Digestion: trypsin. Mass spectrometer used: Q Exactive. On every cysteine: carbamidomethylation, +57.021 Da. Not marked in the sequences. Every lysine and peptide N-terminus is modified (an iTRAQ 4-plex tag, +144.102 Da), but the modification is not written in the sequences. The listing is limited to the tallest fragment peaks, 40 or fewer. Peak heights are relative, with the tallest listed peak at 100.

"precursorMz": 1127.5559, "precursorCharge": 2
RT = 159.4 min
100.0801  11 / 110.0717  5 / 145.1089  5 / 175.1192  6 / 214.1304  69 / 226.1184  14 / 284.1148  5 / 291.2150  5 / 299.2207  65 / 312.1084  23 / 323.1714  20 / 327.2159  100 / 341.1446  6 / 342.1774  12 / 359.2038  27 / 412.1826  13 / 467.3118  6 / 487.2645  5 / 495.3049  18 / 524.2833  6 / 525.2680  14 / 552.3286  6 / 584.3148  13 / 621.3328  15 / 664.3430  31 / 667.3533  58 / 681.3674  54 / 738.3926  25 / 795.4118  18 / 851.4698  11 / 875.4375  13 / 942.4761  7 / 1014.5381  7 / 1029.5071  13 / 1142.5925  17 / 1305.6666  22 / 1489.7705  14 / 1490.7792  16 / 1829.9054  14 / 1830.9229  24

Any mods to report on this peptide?
Yes (phosphorylation on S1).

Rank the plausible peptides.
S(+79.97)LPAGDALYLSFNPPQPSR (99%)

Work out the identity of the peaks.
327.22 is b2-H3PO4, 667.35 is b6-H3PO4, 681.37 is y6, 664.34 is y6-NH3, 359.20 is y3, 738.39 is b7-H3PO4, 1830.92 is y17 isotope, 312.11 is b1, 1305.67 is y11, 323.17 is internal-PPQ, 495.30 is b4-H3PO4, 795.41 is y7, 1142.59 is y10, 1490.78 is y13 isotope, 1829.91 is y17, 1489.77 is y13, 226.12 is internal-PQ, 525.27 is internal-PAGDAL, 412.18 is internal-PAGDA, 1029.51 is y9, 584.31 is y5, 342.18 is y3-NH3, 851.47 is b8-H3PO4, 1014.54 is b9-H3PO4, 942.48 is y8, 341.14 is internal-PAGD, 175.12 is y1, 552.33 is b5-H3PO4, 145.11 is cleaved tag, 284.11 is a1, 487.26 is y4